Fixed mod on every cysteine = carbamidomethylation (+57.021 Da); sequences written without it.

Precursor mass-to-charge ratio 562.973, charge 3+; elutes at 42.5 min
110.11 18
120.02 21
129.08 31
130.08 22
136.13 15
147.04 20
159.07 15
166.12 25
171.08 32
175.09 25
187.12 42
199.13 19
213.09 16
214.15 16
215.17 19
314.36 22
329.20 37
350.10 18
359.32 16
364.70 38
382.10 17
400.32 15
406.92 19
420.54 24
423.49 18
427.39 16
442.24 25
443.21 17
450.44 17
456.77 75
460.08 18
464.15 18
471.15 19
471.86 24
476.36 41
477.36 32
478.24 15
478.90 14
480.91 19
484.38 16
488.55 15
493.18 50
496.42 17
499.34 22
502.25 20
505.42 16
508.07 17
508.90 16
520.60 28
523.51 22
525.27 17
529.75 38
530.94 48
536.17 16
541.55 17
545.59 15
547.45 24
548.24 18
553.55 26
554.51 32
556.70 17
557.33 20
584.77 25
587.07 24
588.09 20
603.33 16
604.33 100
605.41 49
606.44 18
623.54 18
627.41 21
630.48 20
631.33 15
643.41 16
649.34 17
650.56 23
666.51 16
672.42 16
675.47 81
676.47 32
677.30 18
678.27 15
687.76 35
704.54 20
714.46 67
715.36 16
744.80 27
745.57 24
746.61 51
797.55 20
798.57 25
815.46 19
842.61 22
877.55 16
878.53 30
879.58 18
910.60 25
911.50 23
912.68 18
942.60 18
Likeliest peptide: TPDLSKGELAAGATVTR, probability 0.99
Mods: none
Formula: C71H123N21O26
Cleavages seen: 11 of 16
Protein: Ubiquinol cytochrome c oxidoreductase, putative (TGME49_320220, A0A125YZC1)
Residues: 248-264
Organism: Toxoplasma gondii
Observed mass: 1685.897 Da
Residues the ladder does not order: S5-K6, G7-L9, T14-T16
Fragment ions: 604.33 (y6); 675.47 (y7); 746.61 (y8); 605.41 (y6 13C); 476.36 (y4); 529.75 (y16+++); 687.76 (y14++); 676.47 (y7 13C); 171.08 (a2); 175.09 (y1); 547.45 (y5); 523.51 (y11++); 557.33 (precursor-H2O+++); 199.13 (b2); 427.39 (b4)

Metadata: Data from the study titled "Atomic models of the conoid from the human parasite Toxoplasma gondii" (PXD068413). Sample source (organism): Toxoplasma gondii. The protein sample was treated with trypsin for digestion. Note that the instrument was Orbitrap Eclipse. Fragments were measured at unit resolution, so match them within 0.5 m/z.